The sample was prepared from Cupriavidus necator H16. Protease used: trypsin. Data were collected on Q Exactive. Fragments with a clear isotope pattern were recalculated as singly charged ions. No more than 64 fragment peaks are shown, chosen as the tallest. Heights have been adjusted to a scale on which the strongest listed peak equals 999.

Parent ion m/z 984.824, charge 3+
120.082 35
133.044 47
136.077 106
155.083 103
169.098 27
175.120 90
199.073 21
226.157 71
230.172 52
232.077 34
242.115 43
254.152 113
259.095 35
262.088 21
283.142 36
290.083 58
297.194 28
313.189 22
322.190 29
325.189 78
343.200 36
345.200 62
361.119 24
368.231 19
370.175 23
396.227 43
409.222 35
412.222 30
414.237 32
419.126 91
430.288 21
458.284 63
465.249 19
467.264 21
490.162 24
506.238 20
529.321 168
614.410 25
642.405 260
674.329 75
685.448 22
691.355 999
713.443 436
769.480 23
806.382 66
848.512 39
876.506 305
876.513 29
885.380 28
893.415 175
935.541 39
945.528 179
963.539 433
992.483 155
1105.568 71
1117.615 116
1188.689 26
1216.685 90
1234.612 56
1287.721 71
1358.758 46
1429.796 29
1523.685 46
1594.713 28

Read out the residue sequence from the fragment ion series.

Converting the precursor at m/z 984.824 (3+) to neutral mass gives 2951.450 Da.

The y series is read from the C-terminus and starts from water plus a proton (19.018):
y1 175.120: +156.102 = R
y2 322.190: +147.070 = F
y3 409.222: +87.032 = S
y? 691.355: +282.133 = a gap (residues unknown)
y? 806.382: +115.027 = D
y? 893.415: +87.033 = S
y? 992.483: +99.068 = V
y? 1105.568: +113.085 = L/I
y? 1234.612: +129.044 = E
y? 1523.685: +289.073 = a gap that may be C(+57.02) + E (this step gives no order)
y? 1594.713: +71.028 = A
Last y ion to MH+: 1357.74 = a gap (residues unknown)

The b series is read from the N-terminus and starts from a proton (1.007):
b1 345.200: +344.193 = D with the terminal +229.16
b2 458.284: +113.084 = L/I
b3 529.321: +71.037 = A
b4 642.405: +113.084 = L/I
b5 713.443: +71.038 = A
b6 876.506: +163.063 = Y
b7 963.539: +87.033 = S
b9 1117.615: +154.076 = a gap that may be G + P (this step gives no order)
b10 1216.685: +99.070 = V
b11 1287.721: +71.036 = A
b12 1358.758: +71.037 = A
b13 1429.796: +71.038 = A

These steps get as far as [TMT6plex]-DLALAYS[gap 154.076]VAAA[gap 289.073]ELVSD[gap 282.133]SFR, leaving the gaps open. Read L as L or I.

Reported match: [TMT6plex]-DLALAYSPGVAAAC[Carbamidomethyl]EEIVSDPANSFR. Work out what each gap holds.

154.076 Da is PG, whose residues add up to 154.074.
289.073 Da is C[Carbamidomethyl]E, whose residues add up to 289.073.
282.133 Da is PAN, whose residues add up to 282.133.
Its calculated mass is 2951.454 Da, and the precursor gives 2951.450.

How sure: secure
Fragment assignments: 175.120 is y(1) +R, 322.190 is y(2) +F, 409.222 is y(3) +S, 691.355 is y(6) +PAN, 806.382 is y(7) +D, 893.415 is y(8) +S, 992.483 is y(9) +V, 1105.568 is y(10) +I, 1234.612 is y(11) +E, 1523.685 is y(13) +C[Carbamidomethyl]E, 1594.713 is y(14) +A, 345.200 is b(1) +[TMT6plex]-D, 458.284 is b(2) +L, 529.321 is b(3) +A, 642.405 is b(4) +L, 713.443 is b(5) +A, 876.506 is b(6) +Y, 963.539 is b(7) +S, 1117.615 is b(9) +PG, 1216.685 is b(10) +V, 1287.721 is b(11) +A, 1358.758 is b(12) +A, 1429.796 is b(13) +A, 506.238 is y(4)-NH3, 674.329 is y(6)-NH3, 945.528 is b(7)-H2O, 430.288 is a(2), 614.410 is a(4), 685.448 is a(5), 848.512 is a(6), 935.541 is a(7), 1188.689 is a(10), 155.083 is internal-PG, 169.098 is internal-PA, 232.077 is internal-AC[Carbamidomethyl], 242.115 is internal-SPG, 254.152 is internal-PGV, 259.095 is internal-EE, 262.088 is internal-C[Carbamidomethyl]E-CO, 283.142 is internal-PAN, 290.083 is internal-C[Carbamidomethyl]E, 313.189 is internal-VAAA, 325.189 is internal-PGVA, 361.119 is internal-AC[Carbamidomethyl]E, 370.175 is internal-PANS, 396.227 is internal-PGVAA, 419.126 is internal-C[Carbamidomethyl]EE, 467.264 is internal-PGVAAA, 490.162 is internal-AC[Carbamidomethyl]EE, 120.082 is F immonium, 133.044 is C(cam) immonium, 136.077 is Y immonium, 230.172 is whole tag